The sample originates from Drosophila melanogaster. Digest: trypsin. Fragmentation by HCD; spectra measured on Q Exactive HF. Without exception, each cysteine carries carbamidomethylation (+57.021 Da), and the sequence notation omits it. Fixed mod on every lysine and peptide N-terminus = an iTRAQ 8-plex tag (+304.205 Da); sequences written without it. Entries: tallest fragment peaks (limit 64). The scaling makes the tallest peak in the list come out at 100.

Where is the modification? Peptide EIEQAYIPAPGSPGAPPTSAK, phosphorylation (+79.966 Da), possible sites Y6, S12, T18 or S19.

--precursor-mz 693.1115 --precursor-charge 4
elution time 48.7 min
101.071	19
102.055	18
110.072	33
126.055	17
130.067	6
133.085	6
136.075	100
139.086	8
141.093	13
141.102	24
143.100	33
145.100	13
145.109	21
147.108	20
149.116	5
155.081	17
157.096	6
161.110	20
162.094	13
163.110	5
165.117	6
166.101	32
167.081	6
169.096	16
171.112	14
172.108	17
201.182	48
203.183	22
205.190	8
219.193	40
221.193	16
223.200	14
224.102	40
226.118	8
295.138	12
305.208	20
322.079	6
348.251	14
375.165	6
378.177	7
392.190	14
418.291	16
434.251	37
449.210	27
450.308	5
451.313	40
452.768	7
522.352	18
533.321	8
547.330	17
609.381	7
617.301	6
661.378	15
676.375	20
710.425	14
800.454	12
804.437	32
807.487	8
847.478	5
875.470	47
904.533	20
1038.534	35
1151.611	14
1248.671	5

With the modification on S12 there is a fit to b7 at 1151.611 and b8 at 1248.671; with it on Y6 there is not. The modification must be on S12, not on T18, to fit y4 at 710.425, y5 at 807.487 and y6 at 904.533. Ion(s) y4 at 710.425, y5 at 807.487 and y6 at 904.533: match for S12, no match for S19. S12 bears the modification, and the peptide is EIEQAYIPAPGS(ph)PGAPPTSAK.

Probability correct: 99%
Identified fragments: imm(Y) (136.075) | b5 (875.470) | y1 (451.313) | b1 (434.251) | b6 (1038.534) | b4 (804.437) | whole tag (305.208) | y6 (904.533) | b3 (676.375) | imm(Q) (101.071) | y2 (522.352) | imm(E) (102.055) | b2 (547.330) | y4 (710.425) | b7 (1151.611) | int. APG (226.118) | y5 (807.487) | y3 (609.381) | y6²⁺ (452.768) | int. PGS(ph) (322.079) | a5 (847.478) | b8 (1248.671)